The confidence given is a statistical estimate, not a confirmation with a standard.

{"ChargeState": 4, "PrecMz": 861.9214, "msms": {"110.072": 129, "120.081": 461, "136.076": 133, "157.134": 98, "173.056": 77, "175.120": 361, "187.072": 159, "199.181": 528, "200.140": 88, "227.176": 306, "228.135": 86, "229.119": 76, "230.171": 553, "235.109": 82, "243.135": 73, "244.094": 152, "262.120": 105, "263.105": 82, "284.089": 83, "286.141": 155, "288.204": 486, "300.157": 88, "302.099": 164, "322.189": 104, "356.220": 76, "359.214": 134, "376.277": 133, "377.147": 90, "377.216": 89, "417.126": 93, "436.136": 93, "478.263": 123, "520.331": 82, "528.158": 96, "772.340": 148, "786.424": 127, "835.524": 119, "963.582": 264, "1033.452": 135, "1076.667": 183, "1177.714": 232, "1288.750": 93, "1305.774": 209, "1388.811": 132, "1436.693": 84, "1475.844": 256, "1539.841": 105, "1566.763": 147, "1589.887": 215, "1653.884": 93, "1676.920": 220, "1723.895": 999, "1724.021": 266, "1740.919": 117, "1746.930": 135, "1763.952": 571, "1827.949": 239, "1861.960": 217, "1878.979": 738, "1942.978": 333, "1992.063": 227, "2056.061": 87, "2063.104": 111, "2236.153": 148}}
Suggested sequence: LLEDGEDFNLGDALDSSNSM(+15.99)QTIQK(+229.16)TTTR
Probability correct: 0.99
Elemental formula: C140[13C]4H235N38[15N]O56S
Calculated monoisotopic mass: 3443.6565 Da
Precursor error: -0.0 ppm
Explained intensity: 79%
Bonds covered: 18 of 28
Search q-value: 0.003
Protein match: Keratin, type I cytoskeletal 18 (KRT18, P05783)
Residues: 383-411
Species: Homo sapiens
Precursor neutral mass: 3443.656 Da
What each peak is:
| m/z | ion |
|---|---|
| 175.120 | y1 |
| 377.216 | y3 |
| 478.263 | y4 |
| 835.524 | y5 |
| 963.582 | y6 |
| 1076.667 | y7 |
| 1177.714 | y8 |
| 1305.774 | y9 |
| 1539.841 | y11 |
| 1653.884 | y12 |
| 1740.919 | y13 |
| 1827.949 | y14 |
| 1942.978 | y15 |
| 2056.061 | y16 |
| 227.176 | b2 |
| 356.220 | b3 |
| 772.340 | b7 |
| 1033.452 | b9 |
| 1288.750 | y9-NH3 |
| 1388.811 | y10-CH4SO |
| 1475.844 | y11-CH4SO |
| 1589.887 | y12-CH4SO |
| 1676.920 | y13-CH4SO |
| 1723.895 | y13-NH3 |
| 1763.952 | y14-CH4SO |
| 1878.979 | y15-CH4SO |
| 1992.063 | y16-CH4SO |
| 2063.104 | y17-CH4SO |
| 199.181 | a2 |
| 173.056 | int. DG |
| 187.072 | int. GE |
| 200.140 | int. NL-CO |
| 228.135 | int. NL |
| 229.119 | int. LD |
| 235.109 | int. DF-CO |
| 243.135 | int. LE |
| 244.094 | int. GDA |
| 262.120 | int. FN |
| 263.105 | int. DF |
| 284.089 | int. EDG-H2O |
| 286.141 | int. LGD |
| 300.157 | int. DAL |
| 302.099 | int. EDG |
| 377.147 | int. DFN |
| 417.126 | int. DGED |
| 120.081 | F immonium |
| 230.171 | tag ion |

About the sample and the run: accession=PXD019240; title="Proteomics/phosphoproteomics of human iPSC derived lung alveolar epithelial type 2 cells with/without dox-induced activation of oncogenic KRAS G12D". Species of origin: Homo sapiens. Conditions of this sample: strain: iPSC line with NKX2-1 GFP and SFTPC tdTomato reporters; material: iPSC-derived alveolar epithelial type 2 cells; genotype: doxycycline-inducible KRAS G12D in AAVS1; extract: whole proteome; tmt mix: doxycycline vs vehicle. For digestion, trypsin was used. Note that the instrument was Q Exactive HF-X. Peaks come from MaxQuant's processed lists, in which most multiply charged fragments are given as 1+.